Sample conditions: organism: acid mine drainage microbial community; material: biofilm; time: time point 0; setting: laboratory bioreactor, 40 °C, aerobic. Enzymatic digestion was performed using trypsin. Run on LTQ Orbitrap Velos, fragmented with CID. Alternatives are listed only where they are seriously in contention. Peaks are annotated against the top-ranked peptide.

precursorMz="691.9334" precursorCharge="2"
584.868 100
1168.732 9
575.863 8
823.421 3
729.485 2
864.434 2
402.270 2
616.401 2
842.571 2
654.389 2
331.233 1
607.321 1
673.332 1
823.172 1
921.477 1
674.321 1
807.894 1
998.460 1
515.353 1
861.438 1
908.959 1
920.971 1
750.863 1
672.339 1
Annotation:
331.233 y3
402.270 y4
515.353 y5
616.401 y6
729.485 y7
842.571 y8
1168.732 y11
584.868 y11^2
575.863 y11-H2O^2
Rank 1: TLPTQIITIAALK, very high
Calculated mass: 1381.8545 Da
Cleavages seen: 7 of 12
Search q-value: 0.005
Precursor neutral mass: 1381.852 Da